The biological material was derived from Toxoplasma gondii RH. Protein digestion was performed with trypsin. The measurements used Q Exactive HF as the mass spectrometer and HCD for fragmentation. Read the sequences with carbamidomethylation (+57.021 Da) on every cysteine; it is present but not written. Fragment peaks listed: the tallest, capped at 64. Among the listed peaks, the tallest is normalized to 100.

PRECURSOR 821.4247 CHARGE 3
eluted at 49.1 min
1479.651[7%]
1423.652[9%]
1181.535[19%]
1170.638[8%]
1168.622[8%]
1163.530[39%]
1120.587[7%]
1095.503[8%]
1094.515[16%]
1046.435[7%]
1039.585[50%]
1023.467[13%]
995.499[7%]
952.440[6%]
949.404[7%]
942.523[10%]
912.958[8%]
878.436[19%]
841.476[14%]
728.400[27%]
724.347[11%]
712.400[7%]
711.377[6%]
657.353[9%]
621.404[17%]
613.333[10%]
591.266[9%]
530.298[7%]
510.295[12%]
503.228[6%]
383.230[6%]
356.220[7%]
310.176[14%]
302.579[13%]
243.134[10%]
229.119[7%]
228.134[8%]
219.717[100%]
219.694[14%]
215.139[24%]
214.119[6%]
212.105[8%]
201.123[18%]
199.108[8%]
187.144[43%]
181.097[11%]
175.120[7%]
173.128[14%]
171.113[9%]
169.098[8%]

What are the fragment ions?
{"1039.585": "y(9)", "187.144": "a(2)", "1163.530": "b(11)-H2O", "728.400": "y(6)", "215.139": "b(2)", "1181.535": "b(11)", "201.123": "internal-SI", "1094.515": "b(10)", "310.176": "y(2)", "841.476": "y(7)", "173.128": "internal-SI-CO", "1023.467": "b(9)", "510.295": "y(4)", "724.347": "b(6)", "181.097": "internal-PT-H2O", "243.134": "internal-IE", "942.523": "y(8)", "657.353": "y(5)", "1423.652": "b(13)", "591.266": "b(11)++", "171.113": "internal-PT-CO", "1168.622": "y(10)", "199.108": "internal-PT", "530.298": "internal-PTIAF", "711.377": "y(6)-NH3", "503.228": "b(9)-H2O++", "952.440": "b(8)", "383.230": "internal-PTIA"}

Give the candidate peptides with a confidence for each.
TLWEHGPMAASIEPTIAFTVYK
How sure: 90%

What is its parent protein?
Dipeptidyl peptidase 1 (BN1205_055330, B9QIL3), residues 531 to 552.